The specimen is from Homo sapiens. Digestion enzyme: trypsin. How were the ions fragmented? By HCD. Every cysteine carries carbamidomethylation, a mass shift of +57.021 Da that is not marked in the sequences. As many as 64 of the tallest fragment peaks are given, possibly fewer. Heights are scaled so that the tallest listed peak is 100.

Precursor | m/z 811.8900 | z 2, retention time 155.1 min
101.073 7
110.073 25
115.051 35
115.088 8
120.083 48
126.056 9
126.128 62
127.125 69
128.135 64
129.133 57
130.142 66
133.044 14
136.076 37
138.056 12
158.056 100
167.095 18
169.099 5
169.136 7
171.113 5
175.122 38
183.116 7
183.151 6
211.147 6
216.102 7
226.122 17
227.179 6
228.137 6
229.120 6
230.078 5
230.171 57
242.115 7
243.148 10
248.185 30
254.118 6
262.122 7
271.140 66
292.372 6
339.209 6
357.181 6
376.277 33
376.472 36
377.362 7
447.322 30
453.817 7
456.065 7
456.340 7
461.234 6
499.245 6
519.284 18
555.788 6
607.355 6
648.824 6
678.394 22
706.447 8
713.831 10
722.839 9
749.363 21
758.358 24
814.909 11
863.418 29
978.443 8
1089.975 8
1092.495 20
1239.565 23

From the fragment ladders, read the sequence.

The 2+ precursor ion, m/z 811.8900, has neutral mass 1621.765 Da.

The y-ion series, read from the C-terminus, with a start of 19.018 (water plus a proton):
y1 175.122: +156.104 = R
y? 519.284: +344.162 = residues not identified by this step
y? 749.363: +230.079 = perhaps E + T (order unknown)
y? 863.418: +114.055 = N
y? 978.443: +115.025 = D
y? 1092.495: +114.052 = N
y? 1239.565: +147.070 = F
Last y ion to MH+: 383.21 = residues not identified by this step

Starting from a proton (1.007), the b series reads from the N-terminus:
b1 158.056: +157.049 = N with the terminal +43.01
b2 271.140: +113.084 = L/I

From b 271.140, y 1239.565 and the neutral mass: 113.07 = L/I

Together the steps give [Carbamyl]-NLLFNDN(230.079 Da)(344.162 Da)R, with each open stretch written as its mass. Mass does not tell L from I, so L stands for either.

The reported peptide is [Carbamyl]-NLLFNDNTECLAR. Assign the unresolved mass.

Gap 230.079 -> TE (230.090)
Gap 344.162 -> C[Carbamidomethyl]LA (344.152)
The whole peptide comes to 1621.752 Da, against 1621.765 measured.

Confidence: 0.90
Peaks accounted for: 175.122 y1; 519.284 y4; 749.363 y6; 863.418 y7; 978.443 y8; 1092.495 y9; 1239.565 y10; 158.056 b1; 271.140 b2; 254.118 b2-NH3; 243.148 a2; 120.083 imm F; 133.044 imm C(cam)